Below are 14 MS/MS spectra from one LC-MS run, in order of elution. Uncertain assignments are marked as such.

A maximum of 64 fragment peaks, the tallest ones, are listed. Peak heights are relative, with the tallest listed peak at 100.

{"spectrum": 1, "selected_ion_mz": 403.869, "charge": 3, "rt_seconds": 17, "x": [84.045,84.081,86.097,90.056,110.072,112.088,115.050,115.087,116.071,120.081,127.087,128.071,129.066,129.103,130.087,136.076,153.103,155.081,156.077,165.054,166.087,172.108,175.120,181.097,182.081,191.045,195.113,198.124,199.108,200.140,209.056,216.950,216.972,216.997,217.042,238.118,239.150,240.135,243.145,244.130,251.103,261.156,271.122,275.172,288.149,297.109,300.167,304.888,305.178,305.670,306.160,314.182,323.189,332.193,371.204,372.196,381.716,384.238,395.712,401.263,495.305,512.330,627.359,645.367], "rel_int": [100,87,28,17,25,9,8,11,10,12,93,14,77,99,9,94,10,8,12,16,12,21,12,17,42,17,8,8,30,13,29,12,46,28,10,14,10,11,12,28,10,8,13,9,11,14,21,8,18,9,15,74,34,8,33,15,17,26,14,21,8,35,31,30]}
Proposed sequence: unidentified
Measured neutral mass: 1208.585 Da

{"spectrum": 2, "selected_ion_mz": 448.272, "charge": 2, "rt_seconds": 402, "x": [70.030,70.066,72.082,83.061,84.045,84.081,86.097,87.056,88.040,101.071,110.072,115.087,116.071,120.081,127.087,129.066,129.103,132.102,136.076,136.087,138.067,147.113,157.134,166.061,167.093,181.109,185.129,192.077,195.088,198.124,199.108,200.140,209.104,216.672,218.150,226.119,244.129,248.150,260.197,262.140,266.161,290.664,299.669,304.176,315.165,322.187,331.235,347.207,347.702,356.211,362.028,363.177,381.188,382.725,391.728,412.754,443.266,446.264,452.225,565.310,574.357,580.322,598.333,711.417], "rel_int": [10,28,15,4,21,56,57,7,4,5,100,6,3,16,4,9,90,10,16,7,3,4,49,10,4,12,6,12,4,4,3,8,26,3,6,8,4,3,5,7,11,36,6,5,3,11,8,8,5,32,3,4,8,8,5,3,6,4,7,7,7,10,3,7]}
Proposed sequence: AIHKDAKL - 98%
Chemical formula: C40H70N12O11
Measured neutral mass: 894.529 Da
Assignments:
mz,ion
84.08,imm(K-NH3)
86.10,imm(L/I)
88.04,imm(D)
110.07,imm(H)
132.10,y1
157.13,a2
185.13,b2
260.20,y2
304.18,b3-H2O
315.17,int. KDA
322.19,b3
331.24,y3
347.21,y6-H2O++
347.70,y6-NH3++
356.21,y6++
381.19,int. HKD
382.73,b7++
412.75,y7++
446.26,y4
452.23,int. HKDA
565.31,b5
574.36,y5
711.42,y6

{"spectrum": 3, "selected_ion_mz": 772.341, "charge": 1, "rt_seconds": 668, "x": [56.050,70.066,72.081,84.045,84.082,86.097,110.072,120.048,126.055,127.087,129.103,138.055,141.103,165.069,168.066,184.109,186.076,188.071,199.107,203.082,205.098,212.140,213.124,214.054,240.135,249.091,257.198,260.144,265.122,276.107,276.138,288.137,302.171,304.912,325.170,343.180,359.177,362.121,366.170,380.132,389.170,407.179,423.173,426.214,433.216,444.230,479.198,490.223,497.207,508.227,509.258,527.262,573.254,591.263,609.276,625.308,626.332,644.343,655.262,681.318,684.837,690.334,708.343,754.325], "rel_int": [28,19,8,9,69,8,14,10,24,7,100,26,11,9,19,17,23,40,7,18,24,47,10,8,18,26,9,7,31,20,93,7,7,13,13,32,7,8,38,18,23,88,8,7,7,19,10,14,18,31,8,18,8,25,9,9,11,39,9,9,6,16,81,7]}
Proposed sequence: VHGMGQSG - 60%; else YAMAMSV - 15%; else something unlisted - 25%
Measured neutral mass: 771.334 Da
Assignments, taking the likeliest candidate:
mz,ion
72.08,imm(V)
84.05,imm(Q-NH3)
110.07,imm(H)
407.18,b4-H2O
479.20,y5
655.26,y7-H2O
754.33,prec-H2O

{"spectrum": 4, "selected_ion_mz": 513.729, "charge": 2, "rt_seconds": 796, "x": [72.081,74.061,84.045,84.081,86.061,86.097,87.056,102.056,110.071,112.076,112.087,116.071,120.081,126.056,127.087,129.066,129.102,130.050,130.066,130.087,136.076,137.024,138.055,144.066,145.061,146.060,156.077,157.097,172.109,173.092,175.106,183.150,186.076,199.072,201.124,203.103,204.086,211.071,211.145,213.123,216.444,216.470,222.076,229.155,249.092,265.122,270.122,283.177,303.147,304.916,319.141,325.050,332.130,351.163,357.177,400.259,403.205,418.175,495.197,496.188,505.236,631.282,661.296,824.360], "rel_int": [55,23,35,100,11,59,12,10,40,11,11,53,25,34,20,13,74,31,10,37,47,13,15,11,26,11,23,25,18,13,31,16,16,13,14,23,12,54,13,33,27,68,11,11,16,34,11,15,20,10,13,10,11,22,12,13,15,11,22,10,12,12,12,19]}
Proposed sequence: TTYDKDHF - 45%; else something unlisted - 55%
Measured neutral mass: 1025.443 Da
Assignments:
mz,ion
74.06,a1
84.08,imm(K-NH3)
110.07,imm(H)
120.08,imm(F)
136.08,imm(Y)
175.11,a2
203.10,b2
265.12,y4-NH3++
303.15,y2
418.18,y3
661.30,y5
824.36,y6

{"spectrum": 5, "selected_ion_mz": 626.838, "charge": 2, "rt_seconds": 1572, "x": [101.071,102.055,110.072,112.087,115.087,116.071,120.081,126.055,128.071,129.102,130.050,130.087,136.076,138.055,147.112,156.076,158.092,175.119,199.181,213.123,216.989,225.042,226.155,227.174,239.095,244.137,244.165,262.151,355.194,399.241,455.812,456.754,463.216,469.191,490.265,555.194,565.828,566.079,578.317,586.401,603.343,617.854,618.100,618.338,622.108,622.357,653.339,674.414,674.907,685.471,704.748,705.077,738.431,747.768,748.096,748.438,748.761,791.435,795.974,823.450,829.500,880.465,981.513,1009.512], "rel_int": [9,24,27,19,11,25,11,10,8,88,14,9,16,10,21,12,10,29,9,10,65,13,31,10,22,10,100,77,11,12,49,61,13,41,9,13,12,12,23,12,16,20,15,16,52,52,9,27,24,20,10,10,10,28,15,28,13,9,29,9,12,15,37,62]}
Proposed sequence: RGLYYVAGEPK - 95%
Chemical formula: C58H89N15O16
Measured neutral mass: 1251.661 Da
Assignments:
mz,ion
102.06,imm(E)
112.09,imm(R-NH3)
129.10,y1-H2O
130.09,y1-NH3
136.08,imm(Y)
147.11,y1
226.16,y2-H2O
244.17,y2
355.19,y3-H2O
653.34,b5
823.45,b7
880.47,b8
981.51,a9
1009.51,b9

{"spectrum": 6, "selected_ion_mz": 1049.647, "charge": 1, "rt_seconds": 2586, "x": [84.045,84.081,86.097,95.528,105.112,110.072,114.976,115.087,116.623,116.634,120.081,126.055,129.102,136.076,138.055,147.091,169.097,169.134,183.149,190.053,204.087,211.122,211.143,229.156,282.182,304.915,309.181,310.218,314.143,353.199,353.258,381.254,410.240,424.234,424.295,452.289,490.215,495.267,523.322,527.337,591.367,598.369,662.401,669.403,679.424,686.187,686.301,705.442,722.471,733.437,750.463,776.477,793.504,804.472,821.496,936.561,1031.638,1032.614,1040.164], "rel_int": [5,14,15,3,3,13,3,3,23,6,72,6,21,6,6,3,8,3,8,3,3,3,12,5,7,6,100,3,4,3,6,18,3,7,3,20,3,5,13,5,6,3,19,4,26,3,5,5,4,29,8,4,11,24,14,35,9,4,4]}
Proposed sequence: APIVAARAAPL - 90%; else APVLAARAAPL - 10%
Chemical formula: C48H84N14O12
Measured neutral mass: 1048.640 Da
Assignments, taking the likeliest candidate:
mz,ion
86.10,imm(L/I)
169.10,b2
211.14,y2-H2O
229.16,y2
282.18,b3
353.26,a4
381.25,b4
424.30,a5
452.29,b5
523.32,b6
527.34,y5
598.37,y6
662.40,b7-NH3
669.40,y7
679.42,b7
722.47,a8
733.44,b8-NH3
750.46,b8
793.50,a9
804.47,b9-NH3
821.50,b9
1031.64,prec-H2O
1032.61,prec-NH3

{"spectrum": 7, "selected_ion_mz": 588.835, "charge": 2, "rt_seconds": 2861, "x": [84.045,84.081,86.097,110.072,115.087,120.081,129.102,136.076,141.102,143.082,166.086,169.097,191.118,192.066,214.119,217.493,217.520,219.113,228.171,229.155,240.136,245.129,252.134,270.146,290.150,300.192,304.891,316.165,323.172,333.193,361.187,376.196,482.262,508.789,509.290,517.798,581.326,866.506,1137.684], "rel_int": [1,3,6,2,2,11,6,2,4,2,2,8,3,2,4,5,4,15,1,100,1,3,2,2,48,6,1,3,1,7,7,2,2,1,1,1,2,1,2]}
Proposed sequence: AAPATAIVKTSF - 90%
Chemical formula: C54H89N13O16
Measured neutral mass: 1175.655 Da
Assignments:
mz,ion
84.08,imm(K-NH3)
86.10,imm(L/I)
115.09,a2
120.08,imm(F)
143.08,b2
166.09,y1
240.14,b3
482.26,y4
508.79,y10-H2O++
509.29,y10-NH3++
517.80,y10++
581.33,y5
866.51,y8

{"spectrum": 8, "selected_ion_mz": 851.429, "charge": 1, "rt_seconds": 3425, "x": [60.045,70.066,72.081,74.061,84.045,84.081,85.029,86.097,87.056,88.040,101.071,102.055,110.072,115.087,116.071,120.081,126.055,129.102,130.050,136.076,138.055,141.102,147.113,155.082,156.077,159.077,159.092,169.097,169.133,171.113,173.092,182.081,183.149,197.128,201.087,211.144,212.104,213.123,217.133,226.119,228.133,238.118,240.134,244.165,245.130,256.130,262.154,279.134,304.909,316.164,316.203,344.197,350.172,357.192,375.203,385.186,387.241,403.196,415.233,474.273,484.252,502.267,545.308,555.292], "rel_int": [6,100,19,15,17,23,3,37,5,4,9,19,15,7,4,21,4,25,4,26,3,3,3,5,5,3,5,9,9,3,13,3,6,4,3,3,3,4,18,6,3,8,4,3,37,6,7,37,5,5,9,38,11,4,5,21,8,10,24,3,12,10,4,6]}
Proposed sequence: SAPFVAPY - 95%
Chemical formula: C42H58N8O11
Measured neutral mass: 850.422 Da
Assignments:
mz,ion
60.05,a1
70.07,imm(P)
72.08,imm(V)
120.08,imm(F)
136.08,imm(Y)
159.08,b2
182.08,y1
228.13,a3
256.13,b3
279.13,y2
316.16,int. APF
344.20,int. PFV
350.17,y3
375.20,a4
385.19,b4-H2O
403.20,b4
415.23,int. APFV
474.27,a5
484.25,b5-H2O
502.27,b5
555.29,b6-H2O

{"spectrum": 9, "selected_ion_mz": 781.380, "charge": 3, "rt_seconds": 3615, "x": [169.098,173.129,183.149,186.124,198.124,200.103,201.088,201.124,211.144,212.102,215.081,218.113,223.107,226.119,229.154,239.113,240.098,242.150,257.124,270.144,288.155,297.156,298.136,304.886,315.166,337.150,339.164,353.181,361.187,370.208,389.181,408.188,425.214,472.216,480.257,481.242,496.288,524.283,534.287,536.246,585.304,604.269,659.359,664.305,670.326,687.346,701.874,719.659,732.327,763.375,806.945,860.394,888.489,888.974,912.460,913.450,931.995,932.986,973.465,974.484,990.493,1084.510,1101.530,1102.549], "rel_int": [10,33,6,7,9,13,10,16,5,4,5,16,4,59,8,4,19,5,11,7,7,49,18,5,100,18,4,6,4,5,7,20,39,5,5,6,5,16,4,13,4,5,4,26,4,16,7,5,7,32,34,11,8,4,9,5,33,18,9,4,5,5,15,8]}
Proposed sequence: no peptide assigned
Measured neutral mass: 2341.118 Da

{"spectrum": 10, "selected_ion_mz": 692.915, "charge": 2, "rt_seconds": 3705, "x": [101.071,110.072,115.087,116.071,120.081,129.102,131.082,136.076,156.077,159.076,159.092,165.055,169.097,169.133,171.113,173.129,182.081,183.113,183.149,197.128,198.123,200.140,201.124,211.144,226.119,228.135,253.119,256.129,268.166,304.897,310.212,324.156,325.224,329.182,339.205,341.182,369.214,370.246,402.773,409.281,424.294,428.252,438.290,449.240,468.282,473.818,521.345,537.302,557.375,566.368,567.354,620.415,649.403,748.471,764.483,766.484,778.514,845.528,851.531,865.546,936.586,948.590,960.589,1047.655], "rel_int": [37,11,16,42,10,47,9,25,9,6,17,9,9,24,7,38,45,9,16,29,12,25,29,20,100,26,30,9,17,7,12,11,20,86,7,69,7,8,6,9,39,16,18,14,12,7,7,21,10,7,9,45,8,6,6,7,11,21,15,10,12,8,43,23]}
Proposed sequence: SAPLVVKAVAPVAY - 99%
Chemical formula: C66H109N15O17
Measured neutral mass: 1383.815 Da
Assignments:
mz,ion
131.08,a2
136.08,imm(Y)
159.08,b2
182.08,y1
228.14,a3
253.12,y2
256.13,b3
369.21,b4
449.24,y4
468.28,b5
567.35,b6
649.40,y13++
748.47,b8-H2O
766.48,b8
865.55,b9
936.59,b10

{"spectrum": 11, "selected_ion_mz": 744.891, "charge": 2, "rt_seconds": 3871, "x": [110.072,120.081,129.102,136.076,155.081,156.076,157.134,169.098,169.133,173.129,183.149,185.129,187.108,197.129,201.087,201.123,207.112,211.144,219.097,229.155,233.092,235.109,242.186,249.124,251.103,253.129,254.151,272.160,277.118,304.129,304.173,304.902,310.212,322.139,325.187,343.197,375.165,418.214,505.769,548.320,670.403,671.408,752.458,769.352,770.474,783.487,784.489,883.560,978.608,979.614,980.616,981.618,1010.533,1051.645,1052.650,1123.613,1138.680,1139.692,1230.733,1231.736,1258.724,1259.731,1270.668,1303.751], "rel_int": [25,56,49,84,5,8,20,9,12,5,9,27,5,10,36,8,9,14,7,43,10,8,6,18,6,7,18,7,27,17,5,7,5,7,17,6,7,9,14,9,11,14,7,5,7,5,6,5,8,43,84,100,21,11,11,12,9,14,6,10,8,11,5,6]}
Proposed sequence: LKGKSFSFDIFEA - 80%; else something unlisted - 20%
Measured neutral mass: 1487.767 Da
Assignments:
mz,ion
120.08,imm(F)
201.09,y2-H2O
219.10,y2
242.19,b2
505.77,b9++
1010.53,b9
1123.61,b10

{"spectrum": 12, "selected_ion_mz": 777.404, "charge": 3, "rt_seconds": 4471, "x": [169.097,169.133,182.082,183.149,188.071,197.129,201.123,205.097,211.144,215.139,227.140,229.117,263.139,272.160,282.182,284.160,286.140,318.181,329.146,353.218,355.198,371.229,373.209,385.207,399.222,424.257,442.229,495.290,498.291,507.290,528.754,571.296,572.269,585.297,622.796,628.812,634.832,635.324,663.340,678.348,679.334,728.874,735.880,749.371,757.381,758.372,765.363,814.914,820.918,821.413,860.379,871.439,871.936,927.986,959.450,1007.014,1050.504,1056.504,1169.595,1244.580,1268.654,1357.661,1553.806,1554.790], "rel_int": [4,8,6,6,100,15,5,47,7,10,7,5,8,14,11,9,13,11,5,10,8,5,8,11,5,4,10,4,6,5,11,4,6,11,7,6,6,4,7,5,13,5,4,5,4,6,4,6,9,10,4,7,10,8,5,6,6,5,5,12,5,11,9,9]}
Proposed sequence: no confident match
Measured neutral mass: 2329.190 Da

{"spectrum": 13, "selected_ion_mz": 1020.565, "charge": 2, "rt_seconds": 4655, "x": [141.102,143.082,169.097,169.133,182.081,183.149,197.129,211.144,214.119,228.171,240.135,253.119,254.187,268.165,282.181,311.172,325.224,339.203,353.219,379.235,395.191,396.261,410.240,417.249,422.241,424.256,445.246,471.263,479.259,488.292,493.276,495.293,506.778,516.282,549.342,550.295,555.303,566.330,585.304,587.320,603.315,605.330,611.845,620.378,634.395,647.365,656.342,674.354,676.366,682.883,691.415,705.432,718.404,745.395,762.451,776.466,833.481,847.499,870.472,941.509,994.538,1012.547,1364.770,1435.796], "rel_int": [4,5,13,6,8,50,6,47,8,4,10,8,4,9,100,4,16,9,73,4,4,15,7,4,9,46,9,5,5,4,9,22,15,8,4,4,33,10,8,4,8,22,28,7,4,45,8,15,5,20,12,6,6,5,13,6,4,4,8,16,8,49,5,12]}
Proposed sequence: PVVAAGPVAYSAPAIAAAPLAY - 85%; else something unlisted - 15%
Chemical formula: C97H150N22O26
Measured neutral mass: 2039.115 Da
Assignments:
mz,ion
169.13,a2
182.08,y1
197.13,b2
253.12,y2
445.25,y4-H2O
495.29,b6
605.33,y6
676.37,y7
691.42,b8
762.45,b9
994.54,b11-H2O
1012.55,b11
1364.77,b15
1435.80,b16

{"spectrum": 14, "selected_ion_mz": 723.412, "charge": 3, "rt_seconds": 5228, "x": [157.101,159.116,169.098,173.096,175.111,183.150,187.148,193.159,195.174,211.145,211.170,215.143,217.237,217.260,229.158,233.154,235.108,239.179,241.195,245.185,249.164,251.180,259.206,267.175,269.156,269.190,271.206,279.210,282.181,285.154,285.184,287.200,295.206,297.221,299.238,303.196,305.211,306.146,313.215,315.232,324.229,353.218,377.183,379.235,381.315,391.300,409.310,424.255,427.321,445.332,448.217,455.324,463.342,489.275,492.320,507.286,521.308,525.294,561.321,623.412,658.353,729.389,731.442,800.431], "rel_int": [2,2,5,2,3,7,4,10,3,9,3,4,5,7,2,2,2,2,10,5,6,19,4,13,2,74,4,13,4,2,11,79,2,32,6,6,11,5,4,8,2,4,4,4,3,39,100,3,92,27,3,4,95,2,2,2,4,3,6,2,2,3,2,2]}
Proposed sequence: no confident match
Measured neutral mass: 2167.214 Da

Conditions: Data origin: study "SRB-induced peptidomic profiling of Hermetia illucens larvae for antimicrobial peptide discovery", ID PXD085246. This one is from Hermetia illucens. Sample details: material: whole larvae; time: fifth-instar larvae, 24 h after challenge; treatment: untreated control; extract: 8 M urea lysate, ultrafiltration filtrate (peptides). Was there a digestion step? No, the peptides were measured without protease treatment. Tandem mass spectra were obtained on Q Exactive HF-X by means of HCD fragmentation.